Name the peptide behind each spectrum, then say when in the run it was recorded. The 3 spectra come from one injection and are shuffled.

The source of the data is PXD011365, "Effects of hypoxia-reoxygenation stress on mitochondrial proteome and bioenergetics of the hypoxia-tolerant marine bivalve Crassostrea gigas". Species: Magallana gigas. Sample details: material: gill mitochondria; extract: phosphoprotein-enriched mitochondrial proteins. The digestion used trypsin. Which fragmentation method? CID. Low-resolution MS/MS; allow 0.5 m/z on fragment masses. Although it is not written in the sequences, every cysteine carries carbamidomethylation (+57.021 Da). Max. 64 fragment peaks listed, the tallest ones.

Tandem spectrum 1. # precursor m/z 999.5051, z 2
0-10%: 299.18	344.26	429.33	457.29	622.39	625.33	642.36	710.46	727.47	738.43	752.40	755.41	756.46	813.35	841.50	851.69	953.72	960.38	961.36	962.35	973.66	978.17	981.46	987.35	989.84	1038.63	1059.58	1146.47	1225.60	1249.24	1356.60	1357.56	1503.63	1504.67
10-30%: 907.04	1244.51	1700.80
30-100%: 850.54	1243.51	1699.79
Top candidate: NAIPVFLPSVFCDDYLK
Est. probability: 0.99
Annotation: 299.18 [b3], 625.33 [b6-17], 642.36 [b6], 738.43 [b7-17], 755.41 [b7], 756.46 [b7 13C], 813.35 [y6], 850.54 [y14^2], 907.04 [y15^2], 960.38 [y7], 961.36 [y7 13C], 1038.63 [b10], 1243.51 [y10], 1244.51 [y10 13C], 1356.60 [y11], 1357.56 [y11 13C], 1503.63 [y12], 1504.67 [y12 13C], 1699.79 [y14], 1700.80 [y14 13C]
Recorded at 154.3 min

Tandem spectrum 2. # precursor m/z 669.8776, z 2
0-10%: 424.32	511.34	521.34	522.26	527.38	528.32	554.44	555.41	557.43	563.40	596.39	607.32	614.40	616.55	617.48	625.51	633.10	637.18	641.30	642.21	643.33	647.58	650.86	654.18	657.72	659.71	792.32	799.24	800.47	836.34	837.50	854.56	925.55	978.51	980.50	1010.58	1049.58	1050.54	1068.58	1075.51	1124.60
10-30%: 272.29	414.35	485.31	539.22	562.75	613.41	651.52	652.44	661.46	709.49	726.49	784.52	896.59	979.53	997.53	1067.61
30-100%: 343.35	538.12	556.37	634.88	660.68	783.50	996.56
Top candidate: TLNNIGIQAAAPR
Est. probability: 0.99
Annotation: 272.29 [y2], 343.35 [y3], 414.35 [y4], 485.31 [y5], 528.32 [a5], 556.37 [b5], 557.43 [b5 13C], 562.75 [y11^2], 613.41 [y6 or b6], 660.68 [parent-18^2], 709.49 [b7-17 or y7-17], 726.49 [y7 or b7], 783.50 [y8], 784.52 [y8 13C], 854.56 [b8], 896.59 [y9], 925.55 [b9], 978.51 [b10-18], 979.53 [b10-17], 980.50 [b10-17 13C], 996.56 [b10], 997.53 [b10 13C], 1010.58 [y10], 1049.58 [b11-18], 1050.54 [b11-17], 1067.61 [b11], 1068.58 [b11 13C], 1124.60 [y11]
Recorded at 61.7 min

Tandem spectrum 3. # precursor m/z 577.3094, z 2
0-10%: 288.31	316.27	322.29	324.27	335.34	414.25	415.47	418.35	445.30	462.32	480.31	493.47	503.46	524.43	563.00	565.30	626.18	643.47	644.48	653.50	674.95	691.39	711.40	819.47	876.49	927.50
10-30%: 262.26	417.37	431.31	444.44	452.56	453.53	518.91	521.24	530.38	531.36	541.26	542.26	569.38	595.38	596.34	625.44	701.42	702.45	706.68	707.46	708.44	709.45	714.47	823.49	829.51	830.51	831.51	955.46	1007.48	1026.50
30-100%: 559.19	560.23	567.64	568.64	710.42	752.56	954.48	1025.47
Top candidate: KAMLDFIGMK
Est. probability: 0.99
Annotation: 335.34 [y3], 431.31 [y4-17], 444.44 [b4], 541.26 [b5-18], 542.26 [b5-17], 559.19 [b5], 560.23 [b5 13C], 568.64 [parent-18^2], 595.38 [y5], 596.34 [y5 13C], 710.42 [y6], 711.40 [y6 13C], 819.47 [b7], 823.49 [y7], 876.49 [b8], 954.48 [y8], 955.46 [y8 13C], 1007.48 [b9], 1025.47 [y9], 1026.50 [y9 13C]
Recorded at 95.3 min